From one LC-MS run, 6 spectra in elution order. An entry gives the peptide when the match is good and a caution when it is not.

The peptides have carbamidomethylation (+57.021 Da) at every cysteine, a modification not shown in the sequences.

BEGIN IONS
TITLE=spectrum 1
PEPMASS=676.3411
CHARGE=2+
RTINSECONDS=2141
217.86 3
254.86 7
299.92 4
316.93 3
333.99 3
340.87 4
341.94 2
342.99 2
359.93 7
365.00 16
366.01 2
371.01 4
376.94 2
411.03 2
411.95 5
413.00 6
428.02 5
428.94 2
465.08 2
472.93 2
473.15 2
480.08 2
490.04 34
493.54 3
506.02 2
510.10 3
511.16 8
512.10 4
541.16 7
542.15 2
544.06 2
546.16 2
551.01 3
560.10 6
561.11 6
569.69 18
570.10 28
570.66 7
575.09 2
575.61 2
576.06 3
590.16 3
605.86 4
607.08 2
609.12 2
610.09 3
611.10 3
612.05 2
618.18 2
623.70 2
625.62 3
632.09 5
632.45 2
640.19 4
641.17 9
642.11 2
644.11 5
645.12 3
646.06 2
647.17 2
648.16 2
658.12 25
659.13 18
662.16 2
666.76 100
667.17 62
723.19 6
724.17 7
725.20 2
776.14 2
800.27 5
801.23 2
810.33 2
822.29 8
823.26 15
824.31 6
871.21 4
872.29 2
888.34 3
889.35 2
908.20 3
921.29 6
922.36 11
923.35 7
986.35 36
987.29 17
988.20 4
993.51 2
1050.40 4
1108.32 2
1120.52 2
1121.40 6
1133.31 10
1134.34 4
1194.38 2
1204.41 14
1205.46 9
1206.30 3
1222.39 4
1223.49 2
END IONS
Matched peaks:
365.00  y3
480.08  y4
810.33  y7
428.02  b4
541.16  b5
800.27  b7
871.21  b8
986.35  b9
1133.31  b10
1204.41  b11
411.03  b4-NH3
666.76  prec-H2O++
366.01  y3 iso1
542.15  b5 iso1
801.23  b7 iso1
872.29  b8 iso1
987.29  b9 iso1
1134.34  b10 iso1
1205.46  b11 iso1
Leading candidate: RAAELMQADFAK at M+1, probable, 90%
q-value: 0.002

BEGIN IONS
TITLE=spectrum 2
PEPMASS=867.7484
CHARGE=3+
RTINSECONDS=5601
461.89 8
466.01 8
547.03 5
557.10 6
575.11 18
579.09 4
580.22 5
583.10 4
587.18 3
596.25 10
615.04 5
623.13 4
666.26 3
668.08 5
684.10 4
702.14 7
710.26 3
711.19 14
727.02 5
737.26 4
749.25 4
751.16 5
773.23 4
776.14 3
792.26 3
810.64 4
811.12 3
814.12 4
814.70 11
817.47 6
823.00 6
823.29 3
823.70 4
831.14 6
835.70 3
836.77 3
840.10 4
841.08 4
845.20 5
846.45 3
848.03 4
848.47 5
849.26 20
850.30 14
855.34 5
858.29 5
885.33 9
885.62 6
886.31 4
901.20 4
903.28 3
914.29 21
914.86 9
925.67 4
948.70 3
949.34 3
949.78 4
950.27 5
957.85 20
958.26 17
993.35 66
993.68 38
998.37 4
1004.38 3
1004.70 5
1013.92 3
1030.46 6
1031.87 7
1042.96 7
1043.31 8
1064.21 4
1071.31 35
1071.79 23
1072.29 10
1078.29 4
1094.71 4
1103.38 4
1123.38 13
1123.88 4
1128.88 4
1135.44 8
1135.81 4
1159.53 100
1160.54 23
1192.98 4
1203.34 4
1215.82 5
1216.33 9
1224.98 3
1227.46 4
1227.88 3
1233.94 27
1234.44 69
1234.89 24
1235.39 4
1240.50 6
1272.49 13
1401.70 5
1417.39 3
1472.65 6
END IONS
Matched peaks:
885.33  y7
1240.50  y10
914.29  y17++
957.85  y18++
993.35  y19++
1071.31  y21++
1135.44  y22++
773.23  b9
1103.38  b13
1272.49  b15-NH3
849.26  b19-H2O++
814.70  y14++ or y6
Leading candidate: ADGSQGVASGAAMADAEIIAMNWHVK at M+1, secure, 99%
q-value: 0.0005
Source protein: BMP family ABC transporter substrate-binding protein (HLI17_22795, A0A7Y2R7Y1)
Position in protein: 332-357

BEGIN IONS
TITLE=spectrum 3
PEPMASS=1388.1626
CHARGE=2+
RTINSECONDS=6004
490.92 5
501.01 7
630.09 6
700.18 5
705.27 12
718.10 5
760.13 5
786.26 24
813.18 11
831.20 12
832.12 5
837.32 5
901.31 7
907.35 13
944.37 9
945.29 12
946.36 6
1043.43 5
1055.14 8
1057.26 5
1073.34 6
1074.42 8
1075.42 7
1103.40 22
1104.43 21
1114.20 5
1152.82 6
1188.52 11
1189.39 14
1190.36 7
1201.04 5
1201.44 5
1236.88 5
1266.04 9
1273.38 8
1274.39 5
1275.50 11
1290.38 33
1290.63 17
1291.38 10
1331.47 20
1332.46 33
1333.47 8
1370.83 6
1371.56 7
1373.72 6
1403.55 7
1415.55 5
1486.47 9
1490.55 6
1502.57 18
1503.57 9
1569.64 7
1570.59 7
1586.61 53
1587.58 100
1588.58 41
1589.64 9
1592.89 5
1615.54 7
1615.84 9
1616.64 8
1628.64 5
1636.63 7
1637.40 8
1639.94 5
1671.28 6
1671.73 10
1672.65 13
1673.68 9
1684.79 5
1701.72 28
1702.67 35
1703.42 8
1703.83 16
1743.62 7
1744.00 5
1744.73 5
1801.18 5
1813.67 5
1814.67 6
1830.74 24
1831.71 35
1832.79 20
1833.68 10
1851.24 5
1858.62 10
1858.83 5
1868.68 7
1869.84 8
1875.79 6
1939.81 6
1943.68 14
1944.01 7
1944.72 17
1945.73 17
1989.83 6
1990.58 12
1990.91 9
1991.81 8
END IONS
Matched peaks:
705.27  y6
907.35  y8
1103.40  y10
1275.50  y12
1332.46  y13
1403.55  y14
1490.55  y15
1587.58  y16
1702.67  y17
1831.71  y18
1944.72  y19
1331.47  y26++
760.13  b7
831.20  b8
944.37  b9
1073.34  b10
1188.52  b11
1672.65  b17
1868.68  b19
1939.81  b20
1201.44  y11-NH3
1569.64  y16-H2O
1813.67  y18-H2O
813.18  b8-H2O
1415.55  a14
832.12  b8 iso1
1333.47  y13 iso1
1588.58  y16 iso1
1673.68  b17 iso1
1832.79  y18 iso1
1869.84  b19 iso1
1945.73  y19 iso1
Leading candidate: IDELSAMAIEDPSAGGN(+0.98)PVAMTLENTK, probable, 90%

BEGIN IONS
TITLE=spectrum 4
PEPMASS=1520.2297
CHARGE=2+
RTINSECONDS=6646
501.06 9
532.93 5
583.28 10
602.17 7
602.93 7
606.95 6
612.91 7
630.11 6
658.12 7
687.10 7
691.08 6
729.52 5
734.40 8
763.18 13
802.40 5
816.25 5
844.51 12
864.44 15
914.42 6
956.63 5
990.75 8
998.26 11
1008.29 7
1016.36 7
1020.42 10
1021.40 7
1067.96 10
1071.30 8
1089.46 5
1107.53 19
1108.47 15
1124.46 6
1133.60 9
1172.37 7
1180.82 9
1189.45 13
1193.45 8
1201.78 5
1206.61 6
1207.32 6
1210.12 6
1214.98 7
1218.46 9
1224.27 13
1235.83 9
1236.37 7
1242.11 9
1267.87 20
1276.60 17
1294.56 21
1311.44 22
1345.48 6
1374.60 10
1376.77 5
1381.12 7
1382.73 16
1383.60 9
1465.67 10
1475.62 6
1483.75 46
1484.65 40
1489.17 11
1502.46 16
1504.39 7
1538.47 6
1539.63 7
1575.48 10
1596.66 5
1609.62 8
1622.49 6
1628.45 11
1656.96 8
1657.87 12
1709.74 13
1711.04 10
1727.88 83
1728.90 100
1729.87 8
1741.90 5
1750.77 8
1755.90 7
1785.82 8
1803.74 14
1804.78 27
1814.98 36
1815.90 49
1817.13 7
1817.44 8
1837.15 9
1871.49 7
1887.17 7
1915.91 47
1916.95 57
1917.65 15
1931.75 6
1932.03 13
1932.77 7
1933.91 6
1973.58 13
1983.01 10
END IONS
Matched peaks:
501.06  y4
763.18  y6
864.44  y7
1020.42  y9
1107.53  y10
1235.83  y11
1382.73  y12
1483.75  y13
1727.88  y15
1814.98  y16
1915.91  y17
1210.12  y21++
1267.87  y22++
1381.12  y24++
1008.29  b9
1311.44  b12
1803.74  b16
1932.03  b17
583.28  y5-NH3
1218.46  y11-NH3
1465.67  y13-H2O
602.17  b6-H2O
844.51  b8-NH3
1206.61  b11-H2O
1294.56  b12-NH3
1785.82  b16-H2O
1021.40  y9 iso1
1108.47  y10 iso1
1383.60  y12 iso1
1484.65  y13 iso1
1728.90  y15 iso1
1815.90  y16 iso1
1916.95  y17 iso1
Leading candidate: GGYNIDQLFDTSPFTFQSGVTYVTPQR at M+1, secure, 99%
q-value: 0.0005

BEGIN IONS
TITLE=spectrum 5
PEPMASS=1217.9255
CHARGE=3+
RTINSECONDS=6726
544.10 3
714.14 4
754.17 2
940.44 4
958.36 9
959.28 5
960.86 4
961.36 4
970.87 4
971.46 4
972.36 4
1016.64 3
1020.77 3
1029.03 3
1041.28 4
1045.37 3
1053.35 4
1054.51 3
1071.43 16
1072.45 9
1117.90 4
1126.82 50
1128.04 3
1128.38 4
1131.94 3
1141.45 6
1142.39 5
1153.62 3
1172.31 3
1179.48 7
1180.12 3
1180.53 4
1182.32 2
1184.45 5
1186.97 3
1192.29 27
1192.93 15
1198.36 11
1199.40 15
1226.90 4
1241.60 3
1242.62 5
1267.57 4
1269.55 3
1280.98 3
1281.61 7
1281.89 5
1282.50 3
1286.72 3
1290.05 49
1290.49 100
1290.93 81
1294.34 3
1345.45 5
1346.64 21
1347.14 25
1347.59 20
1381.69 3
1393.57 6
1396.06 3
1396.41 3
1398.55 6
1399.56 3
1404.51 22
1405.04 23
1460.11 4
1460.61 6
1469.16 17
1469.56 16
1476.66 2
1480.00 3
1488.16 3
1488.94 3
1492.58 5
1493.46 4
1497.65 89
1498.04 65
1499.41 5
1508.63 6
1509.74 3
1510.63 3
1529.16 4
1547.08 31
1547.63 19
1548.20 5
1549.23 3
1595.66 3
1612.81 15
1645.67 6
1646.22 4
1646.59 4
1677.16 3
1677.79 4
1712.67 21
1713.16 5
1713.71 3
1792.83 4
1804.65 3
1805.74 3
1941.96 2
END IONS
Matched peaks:
1045.37  y9
1199.40  y11
1346.64  y12
1804.65  y16
1941.96  y17
971.46  y17++
1126.82  y20++
1192.29  y21++
1290.49  y23++
1347.14  y24++
1405.04  y25++
1469.16  y26++
1497.65  y27++
1547.08  y28++
1612.81  y29++
1677.16  y30++
1712.67  y31++
958.36  b9
1071.43  b10
1267.57  b12
1398.55  b13
940.44  b9-H2O
959.28  b9 iso1
1072.45  b10 iso1
1399.56  b13 iso1
1805.74  y16 iso1
Leading candidate: LIAEMVGEDLPVMPVDHPLTFFGPYN(+0.98)EFEGTGK at M+1, probable, 90%

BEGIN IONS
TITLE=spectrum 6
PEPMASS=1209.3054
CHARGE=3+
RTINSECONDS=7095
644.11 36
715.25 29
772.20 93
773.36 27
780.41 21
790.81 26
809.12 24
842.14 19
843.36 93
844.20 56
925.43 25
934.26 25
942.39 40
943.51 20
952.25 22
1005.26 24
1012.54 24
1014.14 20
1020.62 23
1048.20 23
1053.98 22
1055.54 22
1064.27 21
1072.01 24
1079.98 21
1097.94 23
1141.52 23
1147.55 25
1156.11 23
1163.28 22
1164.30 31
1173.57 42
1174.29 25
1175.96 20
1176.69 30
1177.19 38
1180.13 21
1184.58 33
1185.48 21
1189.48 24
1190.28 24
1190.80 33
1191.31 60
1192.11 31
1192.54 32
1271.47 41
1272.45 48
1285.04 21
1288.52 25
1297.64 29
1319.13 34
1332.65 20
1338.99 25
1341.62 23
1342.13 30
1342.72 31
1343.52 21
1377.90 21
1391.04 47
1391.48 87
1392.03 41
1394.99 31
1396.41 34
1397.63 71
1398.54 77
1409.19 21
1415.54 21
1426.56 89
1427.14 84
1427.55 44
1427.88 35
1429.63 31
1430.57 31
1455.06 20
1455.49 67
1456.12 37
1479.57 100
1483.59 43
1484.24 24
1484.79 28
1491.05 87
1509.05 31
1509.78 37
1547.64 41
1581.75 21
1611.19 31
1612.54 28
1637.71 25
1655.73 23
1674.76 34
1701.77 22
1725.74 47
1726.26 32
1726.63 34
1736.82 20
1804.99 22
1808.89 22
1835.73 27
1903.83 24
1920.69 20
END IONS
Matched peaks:
644.11  y5
715.25  y6
843.36  y8
942.39  y9
1055.54  y10
1184.58  y11
1271.47  y12
1342.72  y13
1429.63  y14
1701.77  y18
1072.01  y22++
1319.13  y27++
1173.57  b12
1581.75  b16
1141.52  b24++
1177.19  b25++
1285.04  b27++
1391.48  b29++
1455.49  b31++
1491.05  b32++
1547.64  b33++
1611.19  b34++
1725.74  b36++
925.43  y9-NH3
1332.65  b28-H2O++
772.20  y7 or b8
1097.94  b23++ or y34+++
1341.62  b28++ or a14
1426.56  b30++ or y29++
844.20  y8 iso1
943.51  y9 iso1
1185.48  y11 iso1
1343.52  y13 iso1
1430.57  y14 iso1
Leading candidate: FNAGPGDLTDGKPVIVLIN(+0.98)GGSASASEIVAGALQDLR at M+2, favoured, 75%; alternatively FN(+0.98)AGPGDLTDGKPVIVLINGGSASASEIVAGALQDLR at M+2, outside chance, 15%

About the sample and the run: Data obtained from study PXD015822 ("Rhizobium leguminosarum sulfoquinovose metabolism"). Species of origin: Rhizobium cf. leguminosarum. The study examines how Rhizobium leguminosarum metabolises sulfoquinovose by comparing whole-cell proteomes of cultures grown with and without sulfoquinovose. Five biological replicates per growth condition were analysed by label-free quantification. Recorded for this sample: material: whole cell lysate; treatment: sulfoquinovose. Digestion was done with trypsin. Peptides were fragmented with CID and the spectra were recorded on LTQ Orbitrap Elite. Fragment m/z values are accurate only to about 0.5.